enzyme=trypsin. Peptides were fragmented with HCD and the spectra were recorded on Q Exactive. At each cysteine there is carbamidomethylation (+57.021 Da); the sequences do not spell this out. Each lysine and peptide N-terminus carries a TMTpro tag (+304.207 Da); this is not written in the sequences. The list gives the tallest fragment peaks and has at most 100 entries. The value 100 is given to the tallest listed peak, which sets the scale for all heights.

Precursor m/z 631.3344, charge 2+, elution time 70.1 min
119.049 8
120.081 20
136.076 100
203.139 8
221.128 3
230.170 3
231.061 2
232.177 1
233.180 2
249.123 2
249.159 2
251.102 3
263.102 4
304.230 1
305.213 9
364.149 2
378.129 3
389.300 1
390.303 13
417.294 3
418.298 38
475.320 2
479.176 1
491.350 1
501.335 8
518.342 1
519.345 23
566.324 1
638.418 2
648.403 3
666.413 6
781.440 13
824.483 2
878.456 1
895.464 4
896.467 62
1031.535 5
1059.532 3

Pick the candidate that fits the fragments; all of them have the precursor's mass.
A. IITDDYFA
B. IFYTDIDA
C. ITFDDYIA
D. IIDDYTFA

The answer is C. Count the b and y ions that match: 1 for A, 1 for B, 7 for C and 1 for D.

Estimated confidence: 99%
Ions assigned: 203.14 [y(2)], 418.30 [b(1)], 519.35 [b(2)], 666.41 [b(3)], 781.44 [b(4)], 896.47 [b(5)], 1059.53 [b(6)], 501.34 [b(2)-H2O], 648.40 [b(3)-H2O], 878.46 [b(5)-H2O], 390.30 [a(1)], 491.35 [a(2)], 638.42 [a(3)], 1031.54 [a(6)], 221.13 [int(TF-CO)], 231.06 [int(DD)], 249.12 [int(TF)], 263.10 [int(FD)], 364.15 [int(TFD)], 378.13 [int(FDD)], 479.18 [int(TFDD)], 120.08 [imm F], 136.08 [imm Y], 305.21 [cleaved tag]